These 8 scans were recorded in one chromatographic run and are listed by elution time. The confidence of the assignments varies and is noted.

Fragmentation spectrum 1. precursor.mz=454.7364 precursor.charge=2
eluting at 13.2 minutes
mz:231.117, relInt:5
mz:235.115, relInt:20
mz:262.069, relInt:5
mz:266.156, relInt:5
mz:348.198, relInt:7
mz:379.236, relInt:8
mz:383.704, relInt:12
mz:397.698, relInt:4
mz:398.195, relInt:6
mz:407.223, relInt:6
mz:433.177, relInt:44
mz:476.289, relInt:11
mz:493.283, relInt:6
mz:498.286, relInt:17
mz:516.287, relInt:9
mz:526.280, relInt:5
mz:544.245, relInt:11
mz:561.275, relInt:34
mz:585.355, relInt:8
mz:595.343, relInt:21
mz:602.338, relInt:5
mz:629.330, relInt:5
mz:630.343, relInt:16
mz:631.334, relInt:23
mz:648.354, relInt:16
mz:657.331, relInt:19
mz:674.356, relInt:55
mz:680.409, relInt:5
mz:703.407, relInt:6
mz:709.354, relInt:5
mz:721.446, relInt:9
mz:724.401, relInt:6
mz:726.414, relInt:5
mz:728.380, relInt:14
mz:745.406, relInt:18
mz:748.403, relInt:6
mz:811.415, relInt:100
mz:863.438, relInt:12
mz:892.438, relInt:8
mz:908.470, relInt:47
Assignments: -
Candidate sequences: unknown

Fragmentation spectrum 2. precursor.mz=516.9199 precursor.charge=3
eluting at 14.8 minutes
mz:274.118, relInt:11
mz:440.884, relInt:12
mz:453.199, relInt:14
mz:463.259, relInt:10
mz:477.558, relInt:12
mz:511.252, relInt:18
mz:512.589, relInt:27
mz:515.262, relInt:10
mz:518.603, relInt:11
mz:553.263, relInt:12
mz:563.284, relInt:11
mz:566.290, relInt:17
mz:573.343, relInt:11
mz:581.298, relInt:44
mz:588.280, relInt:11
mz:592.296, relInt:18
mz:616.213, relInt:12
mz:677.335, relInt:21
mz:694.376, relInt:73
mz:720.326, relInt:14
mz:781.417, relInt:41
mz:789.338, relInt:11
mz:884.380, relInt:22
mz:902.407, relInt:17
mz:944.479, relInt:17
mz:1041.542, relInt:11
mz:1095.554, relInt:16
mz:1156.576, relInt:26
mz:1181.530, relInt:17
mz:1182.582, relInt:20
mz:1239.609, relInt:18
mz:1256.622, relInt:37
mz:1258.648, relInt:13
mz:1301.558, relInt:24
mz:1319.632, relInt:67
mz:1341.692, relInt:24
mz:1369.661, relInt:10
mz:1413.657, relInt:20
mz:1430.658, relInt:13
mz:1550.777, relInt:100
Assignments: 453.199 [y3], 581.298 [y4], 694.376 [y5], 781.417 [y6], 1095.554 [y8], 1182.582 [y9], 1319.632 [y10], 563.284 [y4-H2O], 677.335 [y5-NH3], 1430.658 [y11-NH3], 511.252 [precursor-NH3+++], 515.262 [int WQSL]
Candidate sequences:
1) TQHSWQSLKDRY 98%
Formula: C68H101N21O21 | Mass error: -6.6 ppm | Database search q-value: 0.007 | Source protein: Telomeric repeat-binding factor 2-interacting protein 1 (TERF2IP, Q9NYB0) | Protein's organism: Homo sapiens

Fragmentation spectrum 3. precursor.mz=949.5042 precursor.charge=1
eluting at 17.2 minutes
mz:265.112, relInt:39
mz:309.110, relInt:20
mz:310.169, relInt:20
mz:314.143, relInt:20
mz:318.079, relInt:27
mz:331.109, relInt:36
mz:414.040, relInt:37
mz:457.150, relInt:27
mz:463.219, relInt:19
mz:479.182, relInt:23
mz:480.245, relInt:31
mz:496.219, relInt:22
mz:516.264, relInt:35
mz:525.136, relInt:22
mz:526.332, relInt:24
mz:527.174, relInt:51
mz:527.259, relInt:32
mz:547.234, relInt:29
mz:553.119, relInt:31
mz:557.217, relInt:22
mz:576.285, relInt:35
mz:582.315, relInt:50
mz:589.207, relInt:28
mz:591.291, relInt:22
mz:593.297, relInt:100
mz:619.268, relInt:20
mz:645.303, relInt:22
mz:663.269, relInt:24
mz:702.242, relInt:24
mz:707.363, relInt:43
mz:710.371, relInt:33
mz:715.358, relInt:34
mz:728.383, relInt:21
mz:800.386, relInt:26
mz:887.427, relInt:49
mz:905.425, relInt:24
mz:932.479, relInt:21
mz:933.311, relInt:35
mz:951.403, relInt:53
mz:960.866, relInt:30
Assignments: 582.315 [y5], 710.371 [y6], 593.297 [b6], 576.285 [b6-NH3], 800.386 [b8-H2O], 932.479 [precursor-NH3]
Candidate sequences:
1) APAQPQPQL 85%
2) none of these 15%
Formula: C42H68N12O13 | Mass error: -6.3 ppm | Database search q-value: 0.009 | Source protein: Bromodomain adjacent to zinc finger domain protein 2A (BAZ2A, Q9UIF9) | Protein's organism: Homo sapiens

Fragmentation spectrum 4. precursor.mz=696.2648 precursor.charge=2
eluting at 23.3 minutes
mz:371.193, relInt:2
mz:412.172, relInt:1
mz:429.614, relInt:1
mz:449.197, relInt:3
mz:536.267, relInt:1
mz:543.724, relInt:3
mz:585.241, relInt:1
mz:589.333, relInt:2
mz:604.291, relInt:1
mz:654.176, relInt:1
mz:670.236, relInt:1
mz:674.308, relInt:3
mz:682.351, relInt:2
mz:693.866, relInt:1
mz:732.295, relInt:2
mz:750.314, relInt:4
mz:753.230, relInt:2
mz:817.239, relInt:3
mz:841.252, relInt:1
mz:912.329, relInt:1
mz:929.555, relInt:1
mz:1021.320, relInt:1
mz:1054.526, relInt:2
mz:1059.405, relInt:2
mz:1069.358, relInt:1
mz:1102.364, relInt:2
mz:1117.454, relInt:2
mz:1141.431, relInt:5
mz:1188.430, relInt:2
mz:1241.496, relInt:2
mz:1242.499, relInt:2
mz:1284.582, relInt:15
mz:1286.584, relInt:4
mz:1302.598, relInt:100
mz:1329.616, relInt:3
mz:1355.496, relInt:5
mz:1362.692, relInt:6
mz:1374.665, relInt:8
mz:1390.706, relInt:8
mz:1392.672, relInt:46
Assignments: -
Candidate sequences: no peptide assigned

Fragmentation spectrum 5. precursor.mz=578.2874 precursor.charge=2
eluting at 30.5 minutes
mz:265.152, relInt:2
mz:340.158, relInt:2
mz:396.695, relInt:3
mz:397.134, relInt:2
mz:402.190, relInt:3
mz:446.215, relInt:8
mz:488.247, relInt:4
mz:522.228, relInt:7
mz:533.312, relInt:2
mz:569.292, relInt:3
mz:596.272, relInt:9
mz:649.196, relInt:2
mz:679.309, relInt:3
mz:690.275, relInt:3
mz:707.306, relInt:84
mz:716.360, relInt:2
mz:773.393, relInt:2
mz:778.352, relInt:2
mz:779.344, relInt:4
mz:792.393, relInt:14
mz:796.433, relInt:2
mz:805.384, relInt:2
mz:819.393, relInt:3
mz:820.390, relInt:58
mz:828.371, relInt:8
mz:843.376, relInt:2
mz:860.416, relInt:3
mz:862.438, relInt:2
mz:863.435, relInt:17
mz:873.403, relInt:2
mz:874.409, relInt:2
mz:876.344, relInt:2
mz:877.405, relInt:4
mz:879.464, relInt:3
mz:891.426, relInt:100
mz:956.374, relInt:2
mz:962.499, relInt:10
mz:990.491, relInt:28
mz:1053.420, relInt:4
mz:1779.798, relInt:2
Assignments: 265.152 [y2], 522.228 [b4], 707.306 [b6], 820.390 [b7], 891.426 [b8], 446.215 [b8++], 990.491 [b9], 690.275 [b6-NH3], 402.190 [b7-NH3++], 874.409 [b8-NH3], 679.309 [a6], 792.393 [a7], 863.435 [a8], 962.499 [a9]
Candidate sequences:
1) SRYDGQIAVF 90%
Formula: C52H78N14O16 | Mass error: -10.2 ppm | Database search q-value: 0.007 | Source protein: Ubiquitin-like modifier-activating enzyme 7 (UBA7, P41226) | Protein's organism: Homo sapiens

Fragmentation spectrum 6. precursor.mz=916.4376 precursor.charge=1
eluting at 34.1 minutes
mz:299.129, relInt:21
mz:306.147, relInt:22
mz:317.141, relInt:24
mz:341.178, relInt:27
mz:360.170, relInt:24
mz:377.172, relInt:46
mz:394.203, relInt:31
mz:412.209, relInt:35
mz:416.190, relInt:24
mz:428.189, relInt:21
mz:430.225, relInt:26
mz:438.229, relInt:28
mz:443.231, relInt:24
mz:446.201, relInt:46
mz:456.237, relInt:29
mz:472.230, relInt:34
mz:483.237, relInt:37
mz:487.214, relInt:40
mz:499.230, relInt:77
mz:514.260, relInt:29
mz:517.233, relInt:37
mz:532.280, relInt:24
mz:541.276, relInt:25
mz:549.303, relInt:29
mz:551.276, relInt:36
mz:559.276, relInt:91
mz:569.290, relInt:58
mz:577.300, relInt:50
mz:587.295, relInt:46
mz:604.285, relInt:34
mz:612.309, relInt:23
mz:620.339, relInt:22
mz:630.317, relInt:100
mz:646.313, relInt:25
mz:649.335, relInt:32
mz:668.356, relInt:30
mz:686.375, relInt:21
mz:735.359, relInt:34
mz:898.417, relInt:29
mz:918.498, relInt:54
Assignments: 487.214 [y4], 430.225 [b5], 577.300 [b6], 735.359 [b8], 341.178 [b4-H2O], 412.209 [b5-H2O], 559.276 [b6-H2O], 630.317 [b7-H2O], 549.303 [a6], 898.417 [precursor-H2O], 306.147 [int SAF]
Candidate sequences:
1) GTLSAFASY 90%
Formula: C42H61N9O14 | Mass error: -3.8 ppm | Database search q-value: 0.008 | Source protein: Disabled homolog 2 (DAB2, P98082) | Protein's organism: Homo sapiens

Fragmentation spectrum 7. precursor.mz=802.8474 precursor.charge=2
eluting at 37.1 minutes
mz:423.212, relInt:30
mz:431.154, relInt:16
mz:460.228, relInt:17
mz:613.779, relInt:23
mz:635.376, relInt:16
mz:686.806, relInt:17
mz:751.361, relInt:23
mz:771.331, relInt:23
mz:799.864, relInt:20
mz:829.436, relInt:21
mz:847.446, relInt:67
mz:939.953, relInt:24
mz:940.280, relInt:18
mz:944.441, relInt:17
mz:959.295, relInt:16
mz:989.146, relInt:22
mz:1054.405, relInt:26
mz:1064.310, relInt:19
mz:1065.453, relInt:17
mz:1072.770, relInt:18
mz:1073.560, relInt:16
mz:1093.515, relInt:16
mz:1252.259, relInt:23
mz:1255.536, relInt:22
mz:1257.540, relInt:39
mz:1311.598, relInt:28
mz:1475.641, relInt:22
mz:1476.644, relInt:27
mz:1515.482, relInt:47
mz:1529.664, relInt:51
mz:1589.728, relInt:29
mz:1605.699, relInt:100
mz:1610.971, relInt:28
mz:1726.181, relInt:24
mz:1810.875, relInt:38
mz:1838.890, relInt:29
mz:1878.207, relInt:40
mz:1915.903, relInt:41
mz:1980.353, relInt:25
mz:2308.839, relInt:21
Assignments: -
Candidate sequences: no confident match

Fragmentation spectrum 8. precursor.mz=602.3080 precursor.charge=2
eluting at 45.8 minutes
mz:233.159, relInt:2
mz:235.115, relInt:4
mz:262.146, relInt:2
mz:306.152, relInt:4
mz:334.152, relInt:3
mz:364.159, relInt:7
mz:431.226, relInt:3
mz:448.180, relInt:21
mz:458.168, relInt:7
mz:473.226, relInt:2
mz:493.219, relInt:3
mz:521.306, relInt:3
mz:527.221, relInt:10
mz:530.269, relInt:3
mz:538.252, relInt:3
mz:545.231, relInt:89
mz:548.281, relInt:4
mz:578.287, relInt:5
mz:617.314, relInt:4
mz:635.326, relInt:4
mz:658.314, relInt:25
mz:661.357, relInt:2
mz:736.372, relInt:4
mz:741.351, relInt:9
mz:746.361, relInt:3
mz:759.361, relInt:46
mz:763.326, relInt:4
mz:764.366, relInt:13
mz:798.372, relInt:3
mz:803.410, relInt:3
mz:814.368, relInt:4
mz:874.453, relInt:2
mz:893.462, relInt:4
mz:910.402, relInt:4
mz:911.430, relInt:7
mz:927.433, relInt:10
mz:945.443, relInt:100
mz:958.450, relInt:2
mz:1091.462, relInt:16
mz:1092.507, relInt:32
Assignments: -
Candidate sequences: unassigned
A peptide near this m/z would explain some peaks: IFWTLPHEY, charge 2, m/z 603.30; its peaks: 448.180 [y3], 545.231 [y4], 548.281 [b4], 658.314 [y5], 759.361 [y6], 945.443 [y7], 1092.507 [y8]

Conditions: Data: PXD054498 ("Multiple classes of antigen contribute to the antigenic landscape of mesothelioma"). organism=Homo sapiens. Sample conditions: material: pleural effusion cells; clinical group: epithelioid malignant pleural mesothelioma; extract: HLA class I peptides (W6/32 immunoprecipitation). No enzymatic digestion preceded the measurement of these peptides. Data acquired on Bruker Daltonics timsTOF series.